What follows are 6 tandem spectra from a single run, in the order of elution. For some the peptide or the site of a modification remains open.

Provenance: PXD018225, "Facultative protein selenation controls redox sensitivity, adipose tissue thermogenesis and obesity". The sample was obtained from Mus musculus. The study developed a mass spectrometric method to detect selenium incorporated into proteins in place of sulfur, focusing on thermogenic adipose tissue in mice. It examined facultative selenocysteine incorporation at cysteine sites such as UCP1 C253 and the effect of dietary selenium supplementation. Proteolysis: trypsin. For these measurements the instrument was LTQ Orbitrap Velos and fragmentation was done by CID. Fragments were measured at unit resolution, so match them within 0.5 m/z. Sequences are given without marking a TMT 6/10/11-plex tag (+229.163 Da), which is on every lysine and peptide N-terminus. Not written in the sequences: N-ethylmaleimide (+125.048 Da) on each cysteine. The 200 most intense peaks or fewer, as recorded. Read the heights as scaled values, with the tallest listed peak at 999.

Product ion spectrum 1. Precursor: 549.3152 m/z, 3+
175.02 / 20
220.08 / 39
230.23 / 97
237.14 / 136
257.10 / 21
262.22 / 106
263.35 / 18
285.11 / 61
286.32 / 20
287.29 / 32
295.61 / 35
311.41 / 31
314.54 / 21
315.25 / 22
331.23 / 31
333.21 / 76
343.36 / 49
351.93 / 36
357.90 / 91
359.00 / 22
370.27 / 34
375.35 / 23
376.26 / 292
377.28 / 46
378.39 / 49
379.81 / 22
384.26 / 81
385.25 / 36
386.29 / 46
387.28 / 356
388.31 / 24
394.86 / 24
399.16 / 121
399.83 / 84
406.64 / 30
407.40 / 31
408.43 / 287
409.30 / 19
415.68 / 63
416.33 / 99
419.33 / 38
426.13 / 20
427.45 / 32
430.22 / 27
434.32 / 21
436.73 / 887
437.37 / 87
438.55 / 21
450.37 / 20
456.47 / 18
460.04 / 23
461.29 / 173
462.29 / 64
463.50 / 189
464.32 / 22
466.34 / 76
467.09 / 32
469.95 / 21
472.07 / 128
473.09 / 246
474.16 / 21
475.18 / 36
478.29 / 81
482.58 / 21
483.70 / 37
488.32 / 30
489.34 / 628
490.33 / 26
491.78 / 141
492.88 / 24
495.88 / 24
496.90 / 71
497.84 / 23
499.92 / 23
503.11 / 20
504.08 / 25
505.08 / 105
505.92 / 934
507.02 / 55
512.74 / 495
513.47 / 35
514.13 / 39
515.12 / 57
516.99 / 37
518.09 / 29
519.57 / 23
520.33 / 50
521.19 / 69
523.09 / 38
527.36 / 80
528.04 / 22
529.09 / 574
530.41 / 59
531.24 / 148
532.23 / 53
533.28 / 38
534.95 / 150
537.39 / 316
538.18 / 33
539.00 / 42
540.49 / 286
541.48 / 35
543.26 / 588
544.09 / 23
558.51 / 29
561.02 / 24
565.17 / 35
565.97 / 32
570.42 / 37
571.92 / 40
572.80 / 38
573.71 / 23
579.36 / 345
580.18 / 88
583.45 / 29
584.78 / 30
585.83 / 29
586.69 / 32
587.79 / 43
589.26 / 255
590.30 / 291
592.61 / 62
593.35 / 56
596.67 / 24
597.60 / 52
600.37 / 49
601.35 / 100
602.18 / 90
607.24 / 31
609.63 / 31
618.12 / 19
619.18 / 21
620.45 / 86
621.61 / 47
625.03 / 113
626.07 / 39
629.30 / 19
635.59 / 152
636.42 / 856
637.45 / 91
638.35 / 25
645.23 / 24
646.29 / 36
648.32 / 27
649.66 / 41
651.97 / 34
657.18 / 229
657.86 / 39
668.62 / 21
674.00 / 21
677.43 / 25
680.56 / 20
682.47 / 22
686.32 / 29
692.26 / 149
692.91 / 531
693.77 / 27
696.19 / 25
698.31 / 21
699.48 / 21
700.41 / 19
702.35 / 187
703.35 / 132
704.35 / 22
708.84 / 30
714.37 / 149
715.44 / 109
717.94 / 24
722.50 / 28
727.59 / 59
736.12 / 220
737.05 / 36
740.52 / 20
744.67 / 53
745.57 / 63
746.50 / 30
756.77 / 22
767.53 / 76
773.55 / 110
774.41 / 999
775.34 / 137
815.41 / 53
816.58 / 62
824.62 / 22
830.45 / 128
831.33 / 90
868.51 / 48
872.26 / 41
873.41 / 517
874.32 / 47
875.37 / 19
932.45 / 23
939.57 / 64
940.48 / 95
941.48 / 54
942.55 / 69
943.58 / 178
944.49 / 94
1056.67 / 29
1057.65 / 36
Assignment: GSLNLTQLQQASR selected as M+1
Estimated confidence: 0.90
Also possible: -
Formula: C66[13C]4H122N21[15N]O23
Source protein: Huntingtin-interacting protein 1 (Hip1, Q8VD75)
Residues: 920-932
Species: Mus musculus
Precursor neutral mass: 1644.924 Da (M+1 peak)
Residues whose order the peaks leave open: L3-N4
Interpreted peaks: {"262.22": "y2", "287.29": "b1", "333.21": "y3", "408.43": "b6++", "461.29": "y4", "462.29": "y4 isotope", "463.50": "b7-H2O++", "529.09": "b8++", "543.26": "prec-H2O+++", "589.26": "y5", "601.35": "b4", "636.42": "y11++", "657.18": "b10++", "692.26": "b11++", "702.35": "y6", "714.37": "b5", "736.12": "b12++", "815.41": "b6", "830.45": "y7", "943.58": "b7", "944.49": "b7 isotope", "1056.67": "b8"}

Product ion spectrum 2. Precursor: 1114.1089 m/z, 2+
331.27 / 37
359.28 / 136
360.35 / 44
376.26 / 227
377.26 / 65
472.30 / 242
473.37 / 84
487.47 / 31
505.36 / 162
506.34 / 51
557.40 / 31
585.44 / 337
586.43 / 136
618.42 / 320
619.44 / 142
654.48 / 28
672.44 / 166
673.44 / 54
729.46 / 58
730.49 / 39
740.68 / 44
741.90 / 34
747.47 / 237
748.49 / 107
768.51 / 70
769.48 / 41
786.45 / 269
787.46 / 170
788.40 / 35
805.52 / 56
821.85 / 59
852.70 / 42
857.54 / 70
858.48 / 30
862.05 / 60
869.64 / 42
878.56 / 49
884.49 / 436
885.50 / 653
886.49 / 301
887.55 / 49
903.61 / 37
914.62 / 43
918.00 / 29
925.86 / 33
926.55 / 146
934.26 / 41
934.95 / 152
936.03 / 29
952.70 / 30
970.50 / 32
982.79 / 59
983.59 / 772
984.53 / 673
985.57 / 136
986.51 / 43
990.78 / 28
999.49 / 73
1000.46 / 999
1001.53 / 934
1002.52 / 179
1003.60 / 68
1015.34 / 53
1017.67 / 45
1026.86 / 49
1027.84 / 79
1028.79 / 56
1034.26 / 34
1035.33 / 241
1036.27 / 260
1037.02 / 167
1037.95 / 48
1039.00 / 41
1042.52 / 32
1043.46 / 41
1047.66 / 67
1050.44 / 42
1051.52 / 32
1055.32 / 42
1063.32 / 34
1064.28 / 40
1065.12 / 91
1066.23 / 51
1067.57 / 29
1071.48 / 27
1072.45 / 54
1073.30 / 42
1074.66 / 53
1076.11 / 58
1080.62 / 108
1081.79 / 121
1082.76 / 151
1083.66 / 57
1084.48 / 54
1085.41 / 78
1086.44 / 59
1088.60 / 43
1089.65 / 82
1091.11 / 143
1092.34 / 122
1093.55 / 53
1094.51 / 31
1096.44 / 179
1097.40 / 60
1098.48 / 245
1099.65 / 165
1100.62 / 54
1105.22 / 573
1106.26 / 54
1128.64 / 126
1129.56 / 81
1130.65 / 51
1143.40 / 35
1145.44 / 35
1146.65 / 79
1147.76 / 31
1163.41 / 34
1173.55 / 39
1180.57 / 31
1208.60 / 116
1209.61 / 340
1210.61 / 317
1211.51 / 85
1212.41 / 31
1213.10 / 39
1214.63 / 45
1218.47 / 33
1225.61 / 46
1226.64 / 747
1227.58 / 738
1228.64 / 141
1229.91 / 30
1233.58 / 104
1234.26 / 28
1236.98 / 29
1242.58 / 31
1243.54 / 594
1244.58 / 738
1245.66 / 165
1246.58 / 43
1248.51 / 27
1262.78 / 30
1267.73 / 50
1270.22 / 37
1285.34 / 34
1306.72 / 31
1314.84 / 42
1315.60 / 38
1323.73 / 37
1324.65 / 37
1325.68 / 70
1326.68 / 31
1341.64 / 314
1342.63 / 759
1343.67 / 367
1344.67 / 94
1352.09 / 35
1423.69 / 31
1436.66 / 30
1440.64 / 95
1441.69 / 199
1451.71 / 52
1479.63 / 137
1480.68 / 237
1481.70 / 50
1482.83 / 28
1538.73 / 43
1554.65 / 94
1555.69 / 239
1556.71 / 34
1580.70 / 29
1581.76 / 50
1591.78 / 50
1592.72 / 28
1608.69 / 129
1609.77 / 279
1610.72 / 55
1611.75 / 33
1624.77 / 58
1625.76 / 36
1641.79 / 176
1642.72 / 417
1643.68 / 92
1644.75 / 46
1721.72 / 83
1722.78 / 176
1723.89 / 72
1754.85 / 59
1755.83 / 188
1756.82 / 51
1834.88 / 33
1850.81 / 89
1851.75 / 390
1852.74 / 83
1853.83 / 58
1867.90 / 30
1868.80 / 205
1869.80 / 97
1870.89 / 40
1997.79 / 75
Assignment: ELLSNVDQDVHELEK selected as M+1
Estimated confidence: 0.50
Also possible: ELLSNVDQ(+0.98)DVHELEK 0.35; ELLSN(+0.98)VDQDVHELEK 0.15
Source protein: Rho guanine nucleotide exchange factor 2 (Arhgef2, Q60875)
Residues: 425-439
Species: Mus musculus
Precursor neutral mass: 2226.203 Da (M+1 peak)
Interpreted peaks for the leading candidate: {"331.27": "a1", "359.28": "b1 or y1-NH3", "376.26": "y1", "377.26": "y1 isotope", "472.30": "b2", "473.37": "b2 isotope", "505.36": "y2", "506.34": "y2 isotope", "557.40": "a3", "585.44": "b3", "586.43": "b3 isotope", "618.42": "y3", "619.44": "y3 isotope", "654.48": "b4-H2O", "672.44": "b4", "673.44": "b4 isotope", "729.46": "y4-H2O", "747.47": "y4", "748.49": "y4 isotope", "768.51": "b5-H2O", "786.45": "b5", "787.46": "b5 isotope", "857.54": "a6", "884.49": "y5", "885.50": "b6", "886.49": "b6 isotope", "934.95": "y14++", "983.59": "y6", "1000.46": "b7", "1080.62": "y7-H2O", "1098.48": "y7", "1099.65": "y7 isotope", "1128.64": "b8", "1129.56": "b8 isotope", "1208.60": "y8-H2O", "1209.61": "y8-NH3", "1210.61": "y8-NH3 isotope", "1225.61": "b9-H2O", "1226.64": "y8", "1243.54": "b9", "1323.73": "y9-H2O", "1325.68": "b10-NH3", "1326.68": "b10-NH3 isotope", "1341.64": "y9", "1342.63": "b10", "1343.67": "b10 isotope", "1423.69": "y10-NH3", "1440.64": "y10", "1479.63": "b11", "1554.65": "y11", "1591.78": "b12-NH3", "1592.72": "b12-NH3 isotope", "1608.69": "b12", "1624.77": "y12-NH3", "1625.76": "y12-NH3 isotope", "1641.79": "y12", "1754.85": "y13", "1867.90": "y14"}

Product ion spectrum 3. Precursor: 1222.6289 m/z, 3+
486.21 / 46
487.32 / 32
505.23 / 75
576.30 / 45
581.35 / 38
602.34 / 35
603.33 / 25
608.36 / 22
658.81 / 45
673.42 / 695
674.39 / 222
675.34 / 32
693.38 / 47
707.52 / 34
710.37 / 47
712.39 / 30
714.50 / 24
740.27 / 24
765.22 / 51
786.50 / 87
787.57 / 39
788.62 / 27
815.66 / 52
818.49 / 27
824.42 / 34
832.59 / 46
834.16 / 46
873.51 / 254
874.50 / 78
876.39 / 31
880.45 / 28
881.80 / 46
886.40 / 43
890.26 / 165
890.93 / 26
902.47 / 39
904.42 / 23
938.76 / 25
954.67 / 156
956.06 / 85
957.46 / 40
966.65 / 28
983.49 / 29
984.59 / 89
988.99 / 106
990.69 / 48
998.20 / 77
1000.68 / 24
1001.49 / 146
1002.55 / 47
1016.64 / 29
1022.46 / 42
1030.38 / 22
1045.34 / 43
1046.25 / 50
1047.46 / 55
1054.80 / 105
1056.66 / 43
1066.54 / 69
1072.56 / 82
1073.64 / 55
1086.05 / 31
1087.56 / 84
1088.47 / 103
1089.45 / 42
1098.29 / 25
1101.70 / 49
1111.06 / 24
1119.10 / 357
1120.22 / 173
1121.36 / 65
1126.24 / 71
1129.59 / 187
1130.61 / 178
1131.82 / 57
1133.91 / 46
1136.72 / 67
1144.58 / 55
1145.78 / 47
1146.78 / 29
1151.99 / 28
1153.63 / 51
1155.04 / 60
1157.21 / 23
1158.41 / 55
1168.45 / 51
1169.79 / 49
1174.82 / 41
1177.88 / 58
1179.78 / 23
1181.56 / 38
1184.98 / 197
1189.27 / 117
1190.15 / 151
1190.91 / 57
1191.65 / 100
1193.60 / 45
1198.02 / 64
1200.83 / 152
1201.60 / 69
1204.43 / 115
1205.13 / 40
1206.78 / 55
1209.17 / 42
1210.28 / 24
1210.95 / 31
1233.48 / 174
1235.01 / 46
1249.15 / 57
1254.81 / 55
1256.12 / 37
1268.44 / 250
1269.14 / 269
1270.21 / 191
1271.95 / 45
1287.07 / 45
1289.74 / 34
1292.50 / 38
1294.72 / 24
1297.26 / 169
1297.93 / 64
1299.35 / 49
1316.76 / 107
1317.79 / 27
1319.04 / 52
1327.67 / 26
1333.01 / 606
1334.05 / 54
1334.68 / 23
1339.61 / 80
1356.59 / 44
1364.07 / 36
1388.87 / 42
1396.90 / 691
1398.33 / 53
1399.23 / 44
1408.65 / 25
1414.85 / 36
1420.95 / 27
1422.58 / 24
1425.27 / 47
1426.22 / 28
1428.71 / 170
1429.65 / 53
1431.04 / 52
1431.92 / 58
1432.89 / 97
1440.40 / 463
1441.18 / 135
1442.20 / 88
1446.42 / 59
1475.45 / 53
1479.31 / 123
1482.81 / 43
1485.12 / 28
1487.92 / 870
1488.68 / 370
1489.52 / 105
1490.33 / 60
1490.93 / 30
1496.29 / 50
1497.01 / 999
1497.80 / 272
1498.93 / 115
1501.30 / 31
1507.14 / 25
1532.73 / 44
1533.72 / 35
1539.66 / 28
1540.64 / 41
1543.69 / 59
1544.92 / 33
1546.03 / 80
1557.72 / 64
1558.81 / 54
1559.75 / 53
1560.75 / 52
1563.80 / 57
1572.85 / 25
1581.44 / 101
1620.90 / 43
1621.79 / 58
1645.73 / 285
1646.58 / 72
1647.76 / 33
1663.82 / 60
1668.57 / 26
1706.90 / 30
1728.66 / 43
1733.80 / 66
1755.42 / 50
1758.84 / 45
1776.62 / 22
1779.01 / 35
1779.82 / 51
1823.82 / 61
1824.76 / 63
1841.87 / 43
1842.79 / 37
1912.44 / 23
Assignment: KVEETVATSEMDESLECAGAQSLPAEK selected as M+1
Estimated confidence: 0.99
Also possible: -
Formula: C147[13C]12H261N34[15N]3O56S2
Source protein: A-kinase anchor protein 12 (Akap12, Q9WTQ5)
Residues: 1387-1413
Species: Mus musculus
Precursor neutral mass: 3664.865 Da (M+1 peak)
Residues whose order the peaks leave open: K1-T8, S9-M11, S14-L15, E26-K27
Interpreted peaks: {"505.23": "y2", "576.30": "y3", "673.42": "y4", "674.39": "y4 isotope", "786.50": "y5", "873.51": "y6", "874.50": "y6 isotope", "890.26": "b12++", "954.67": "b13++", "984.59": "y7-NH3", "988.99": "b14-H2O++", "1001.49": "y7 or y16++", "1054.80": "b15++", "1072.56": "y8", "1073.64": "y8 isotope", "1119.10": "b16++", "1129.59": "y9", "1200.83": "y10", "1233.48": "b17++", "1268.44": "b18++", "1297.26": "b19++", "1316.76": "b8", "1317.79": "b8 isotope", "1333.01": "b20++", "1396.90": "b21++", "1428.71": "y11", "1429.65": "y11 isotope", "1440.40": "b22++", "1487.92": "b23-H2O++", "1497.01": "b23++", "1557.72": "y12", "1558.81": "y12 isotope", "1645.73": "b26++ or b11-H2O", "1663.82": "b11", "1779.01": "b12"}

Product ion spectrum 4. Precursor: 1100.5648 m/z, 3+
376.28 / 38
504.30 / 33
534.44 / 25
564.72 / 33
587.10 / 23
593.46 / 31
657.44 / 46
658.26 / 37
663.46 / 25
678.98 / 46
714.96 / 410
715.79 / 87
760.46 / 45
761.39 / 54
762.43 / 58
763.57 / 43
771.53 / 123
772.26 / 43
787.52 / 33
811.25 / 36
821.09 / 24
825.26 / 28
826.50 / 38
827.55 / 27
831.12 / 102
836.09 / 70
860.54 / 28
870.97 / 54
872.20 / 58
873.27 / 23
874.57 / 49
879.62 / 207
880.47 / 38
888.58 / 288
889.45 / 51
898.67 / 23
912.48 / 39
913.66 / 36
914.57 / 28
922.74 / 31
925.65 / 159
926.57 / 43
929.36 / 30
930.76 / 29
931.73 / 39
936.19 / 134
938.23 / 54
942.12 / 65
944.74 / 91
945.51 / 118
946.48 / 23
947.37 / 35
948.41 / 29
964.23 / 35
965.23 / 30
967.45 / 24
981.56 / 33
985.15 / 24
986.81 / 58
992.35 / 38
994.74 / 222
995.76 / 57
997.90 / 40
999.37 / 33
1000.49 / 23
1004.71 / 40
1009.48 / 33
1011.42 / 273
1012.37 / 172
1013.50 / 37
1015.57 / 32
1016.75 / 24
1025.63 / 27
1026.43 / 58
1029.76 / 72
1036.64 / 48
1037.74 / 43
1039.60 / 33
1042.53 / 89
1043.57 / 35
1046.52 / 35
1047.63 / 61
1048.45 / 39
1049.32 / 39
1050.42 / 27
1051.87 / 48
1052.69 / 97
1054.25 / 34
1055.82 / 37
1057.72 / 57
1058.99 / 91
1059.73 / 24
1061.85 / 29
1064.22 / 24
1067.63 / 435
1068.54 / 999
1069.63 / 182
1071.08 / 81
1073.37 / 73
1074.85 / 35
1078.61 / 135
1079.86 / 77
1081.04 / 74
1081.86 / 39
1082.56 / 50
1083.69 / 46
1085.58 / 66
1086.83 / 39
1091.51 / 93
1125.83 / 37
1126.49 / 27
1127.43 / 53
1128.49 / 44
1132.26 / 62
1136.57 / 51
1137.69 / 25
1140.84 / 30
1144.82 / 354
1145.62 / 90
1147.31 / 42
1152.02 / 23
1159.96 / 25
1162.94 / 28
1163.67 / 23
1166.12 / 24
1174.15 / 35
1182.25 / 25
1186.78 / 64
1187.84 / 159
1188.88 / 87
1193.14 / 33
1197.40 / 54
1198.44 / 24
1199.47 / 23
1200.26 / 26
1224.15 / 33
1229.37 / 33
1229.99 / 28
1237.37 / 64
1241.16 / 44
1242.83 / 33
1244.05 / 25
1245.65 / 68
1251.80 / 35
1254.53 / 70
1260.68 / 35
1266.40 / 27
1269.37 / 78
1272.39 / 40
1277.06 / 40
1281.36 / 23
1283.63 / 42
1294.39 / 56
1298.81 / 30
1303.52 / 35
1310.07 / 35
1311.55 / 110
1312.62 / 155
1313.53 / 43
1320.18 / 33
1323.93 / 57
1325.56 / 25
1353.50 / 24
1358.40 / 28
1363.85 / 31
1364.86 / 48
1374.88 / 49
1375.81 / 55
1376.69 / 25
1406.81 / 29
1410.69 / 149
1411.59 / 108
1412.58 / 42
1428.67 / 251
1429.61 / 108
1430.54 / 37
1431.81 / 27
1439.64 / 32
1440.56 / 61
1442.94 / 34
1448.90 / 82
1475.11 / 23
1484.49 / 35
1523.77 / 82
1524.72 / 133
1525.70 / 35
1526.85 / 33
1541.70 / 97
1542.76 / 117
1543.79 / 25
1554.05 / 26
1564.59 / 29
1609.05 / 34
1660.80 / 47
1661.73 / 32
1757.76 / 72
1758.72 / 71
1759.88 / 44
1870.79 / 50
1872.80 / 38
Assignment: RTPQNVPYQDLPHLVNADGQYLFCR selected as M+1
Estimated confidence: 0.99
Also possible: -
Formula: C145[13C]4H225N40[15N]O42S
Source protein: Monoglyceride lipase (Mgll, O35678)
Residues: 9-33
Species: Mus musculus
Precursor neutral mass: 3298.673 Da (M+1 peak)
Residues whose order the peaks leave open: R1-V6, P7-D10, N16-A17, G19-F23, C24-R25
Interpreted peaks: {"714.96": "b10++", "771.53": "b11++", "831.12": "y13++", "888.58": "b13++", "925.65": "b6", "926.57": "b6 isotope", "936.19": "y15++ or b14-H2O++", "945.51": "b14++", "994.74": "b15++", "1011.42": "y7", "1012.37": "y7 isotope", "1042.53": "b16-H2O++ or b24+++", "1126.49": "y8", "1144.82": "b18++", "1187.84": "y19++", "1311.55": "y10", "1410.69": "y11", "1411.59": "y11 isotope", "1428.67": "b10", "1429.61": "b10 isotope", "1448.90": "b23++", "1523.77": "y12 or b11-H2O", "1524.72": "b11-NH3", "1525.70": "b11-NH3 isotope", "1541.70": "b11", "1660.80": "y13", "1661.73": "y13 isotope"}

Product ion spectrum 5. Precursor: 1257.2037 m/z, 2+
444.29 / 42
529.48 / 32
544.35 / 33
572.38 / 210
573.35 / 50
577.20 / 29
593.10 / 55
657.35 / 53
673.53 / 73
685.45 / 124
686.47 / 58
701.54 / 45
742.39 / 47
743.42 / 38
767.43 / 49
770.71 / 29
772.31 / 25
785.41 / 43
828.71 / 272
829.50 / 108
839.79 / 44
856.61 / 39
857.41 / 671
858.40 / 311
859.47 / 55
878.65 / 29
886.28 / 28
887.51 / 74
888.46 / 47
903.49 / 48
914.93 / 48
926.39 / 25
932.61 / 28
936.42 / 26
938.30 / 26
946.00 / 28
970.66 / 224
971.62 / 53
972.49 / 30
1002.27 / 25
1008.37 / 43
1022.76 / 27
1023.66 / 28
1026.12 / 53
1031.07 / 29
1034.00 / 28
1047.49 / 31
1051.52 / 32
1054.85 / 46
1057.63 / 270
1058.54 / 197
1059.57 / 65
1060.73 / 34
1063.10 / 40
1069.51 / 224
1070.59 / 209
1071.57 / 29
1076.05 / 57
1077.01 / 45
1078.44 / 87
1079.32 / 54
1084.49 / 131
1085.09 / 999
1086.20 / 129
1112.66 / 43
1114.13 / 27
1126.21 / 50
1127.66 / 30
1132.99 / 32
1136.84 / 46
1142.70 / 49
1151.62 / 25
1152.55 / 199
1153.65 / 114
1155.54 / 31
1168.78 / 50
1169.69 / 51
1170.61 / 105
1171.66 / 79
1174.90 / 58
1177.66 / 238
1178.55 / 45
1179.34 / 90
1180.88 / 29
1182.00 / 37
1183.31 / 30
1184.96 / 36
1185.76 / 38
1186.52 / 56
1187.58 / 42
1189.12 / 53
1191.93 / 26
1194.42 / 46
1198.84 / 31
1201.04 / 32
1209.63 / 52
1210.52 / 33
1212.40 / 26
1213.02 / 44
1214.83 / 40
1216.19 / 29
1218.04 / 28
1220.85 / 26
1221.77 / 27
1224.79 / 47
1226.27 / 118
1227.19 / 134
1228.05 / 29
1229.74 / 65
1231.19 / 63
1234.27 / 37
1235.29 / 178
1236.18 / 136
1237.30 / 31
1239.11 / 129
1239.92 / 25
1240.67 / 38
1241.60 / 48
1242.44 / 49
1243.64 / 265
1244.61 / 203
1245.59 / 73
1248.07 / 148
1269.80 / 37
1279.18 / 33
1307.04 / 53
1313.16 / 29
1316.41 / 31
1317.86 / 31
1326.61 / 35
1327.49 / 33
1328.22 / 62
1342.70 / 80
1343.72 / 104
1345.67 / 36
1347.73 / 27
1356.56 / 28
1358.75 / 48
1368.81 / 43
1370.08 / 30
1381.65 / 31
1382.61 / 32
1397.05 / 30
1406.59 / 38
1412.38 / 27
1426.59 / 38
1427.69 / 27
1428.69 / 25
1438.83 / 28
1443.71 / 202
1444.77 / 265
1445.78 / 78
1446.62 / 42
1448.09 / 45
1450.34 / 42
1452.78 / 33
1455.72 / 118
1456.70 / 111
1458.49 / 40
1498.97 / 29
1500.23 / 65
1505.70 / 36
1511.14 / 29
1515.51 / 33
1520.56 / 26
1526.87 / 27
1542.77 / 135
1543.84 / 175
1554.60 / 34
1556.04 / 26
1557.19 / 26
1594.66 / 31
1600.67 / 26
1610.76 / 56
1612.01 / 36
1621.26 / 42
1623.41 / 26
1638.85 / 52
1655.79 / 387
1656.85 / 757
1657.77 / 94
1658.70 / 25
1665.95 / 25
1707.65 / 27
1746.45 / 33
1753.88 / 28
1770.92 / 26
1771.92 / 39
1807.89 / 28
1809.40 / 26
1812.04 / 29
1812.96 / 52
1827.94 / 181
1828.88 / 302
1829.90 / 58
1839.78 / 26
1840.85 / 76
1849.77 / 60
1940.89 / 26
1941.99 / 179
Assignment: DVQIGDIVTVGECRPLSK selected as M+1
Estimated confidence: 0.99
Also possible: -
Formula: C104[13C]8H188N26[15N]2O34S
Precursor neutral mass: 2512.393 Da (M+1 peak)
Residues whose order the peaks leave open: C13-R14, P15-K18
Interpreted peaks: {"444.29": "b2", "544.35": "a3", "572.38": "b3", "573.35": "b3 isotope", "657.35": "a4", "673.53": "y4", "685.45": "b4", "686.47": "b4 isotope", "742.39": "b5", "828.71": "y12++", "857.41": "b6", "858.40": "b6 isotope", "970.66": "b7", "971.62": "b7 isotope", "1051.52": "b8-H2O", "1057.63": "y6", "1058.54": "y6 isotope", "1069.51": "b8", "1085.09": "y17++", "1152.55": "b9-H2O", "1170.61": "b9", "1171.66": "b9 isotope", "1186.52": "y7", "1187.58": "y7 isotope", "1243.64": "y8", "1244.61": "y8 isotope", "1269.80": "b10", "1326.61": "b11", "1327.49": "b11 isotope", "1342.70": "y9", "1443.71": "y10", "1455.72": "b12", "1456.70": "b12 isotope", "1542.77": "y11", "1655.79": "y12", "1770.92": "y13", "1827.94": "y14"}

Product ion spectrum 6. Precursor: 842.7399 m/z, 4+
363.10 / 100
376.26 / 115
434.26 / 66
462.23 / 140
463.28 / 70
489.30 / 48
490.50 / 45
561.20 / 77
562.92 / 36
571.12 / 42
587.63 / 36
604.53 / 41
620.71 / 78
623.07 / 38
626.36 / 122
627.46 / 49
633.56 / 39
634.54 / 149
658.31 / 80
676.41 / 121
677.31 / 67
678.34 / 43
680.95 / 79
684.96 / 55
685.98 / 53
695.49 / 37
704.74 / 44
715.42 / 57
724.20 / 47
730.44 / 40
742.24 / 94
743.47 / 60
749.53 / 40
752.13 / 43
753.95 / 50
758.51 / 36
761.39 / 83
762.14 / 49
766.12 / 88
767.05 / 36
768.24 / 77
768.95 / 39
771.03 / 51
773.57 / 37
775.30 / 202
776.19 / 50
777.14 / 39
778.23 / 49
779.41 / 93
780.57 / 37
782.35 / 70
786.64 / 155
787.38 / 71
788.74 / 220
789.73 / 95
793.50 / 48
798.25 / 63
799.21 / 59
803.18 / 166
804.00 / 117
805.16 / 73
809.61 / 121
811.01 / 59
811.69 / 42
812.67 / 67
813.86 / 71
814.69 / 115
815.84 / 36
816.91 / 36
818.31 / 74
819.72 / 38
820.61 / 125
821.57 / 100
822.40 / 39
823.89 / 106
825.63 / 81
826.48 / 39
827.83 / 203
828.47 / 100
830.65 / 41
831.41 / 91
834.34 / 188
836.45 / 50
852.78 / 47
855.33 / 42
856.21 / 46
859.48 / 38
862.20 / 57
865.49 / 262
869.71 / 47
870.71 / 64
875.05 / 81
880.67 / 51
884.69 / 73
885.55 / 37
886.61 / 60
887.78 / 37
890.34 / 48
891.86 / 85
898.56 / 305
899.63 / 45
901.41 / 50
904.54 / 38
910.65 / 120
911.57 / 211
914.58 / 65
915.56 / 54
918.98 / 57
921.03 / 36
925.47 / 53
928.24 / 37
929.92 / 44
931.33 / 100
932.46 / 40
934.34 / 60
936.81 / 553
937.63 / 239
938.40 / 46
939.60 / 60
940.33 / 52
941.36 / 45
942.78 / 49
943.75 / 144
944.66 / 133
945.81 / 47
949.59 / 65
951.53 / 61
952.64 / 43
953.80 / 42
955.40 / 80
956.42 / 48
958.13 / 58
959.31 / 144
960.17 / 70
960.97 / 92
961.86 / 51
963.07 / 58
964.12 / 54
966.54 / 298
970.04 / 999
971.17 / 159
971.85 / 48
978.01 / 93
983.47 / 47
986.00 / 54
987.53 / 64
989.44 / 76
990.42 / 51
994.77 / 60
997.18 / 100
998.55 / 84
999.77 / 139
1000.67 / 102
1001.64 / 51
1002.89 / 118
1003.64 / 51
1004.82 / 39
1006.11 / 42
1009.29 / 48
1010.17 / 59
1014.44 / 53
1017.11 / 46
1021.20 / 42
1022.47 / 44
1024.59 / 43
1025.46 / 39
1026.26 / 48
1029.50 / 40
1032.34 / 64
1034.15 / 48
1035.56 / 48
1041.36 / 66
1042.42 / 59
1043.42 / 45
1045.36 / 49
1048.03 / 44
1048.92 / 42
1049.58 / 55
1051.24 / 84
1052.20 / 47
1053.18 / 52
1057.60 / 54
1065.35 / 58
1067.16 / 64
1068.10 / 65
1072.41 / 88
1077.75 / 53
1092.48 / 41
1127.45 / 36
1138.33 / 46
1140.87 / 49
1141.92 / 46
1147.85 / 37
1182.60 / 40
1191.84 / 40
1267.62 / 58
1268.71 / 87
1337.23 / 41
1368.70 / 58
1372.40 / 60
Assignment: QN(-17.03)HVVDVSVAVSTPAGLITPIVFNAHIK
Estimated confidence: 0.45
Also possible: Q(-17.03)NHVVDVSVAVSTPAGLITPIVFNAHIK 0.25; something else 0.30
Precursor neutral mass: 3366.930 Da
Interpreted peaks for the leading candidate: {"376.26": "y1", "626.36": "y3", "627.46": "y3 isotope", "634.54": "y9++", "823.89": "b14++", "910.65": "y15++", "960.97": "y16++ or b26+++", "1051.24": "b19++", "1057.60": "y7"}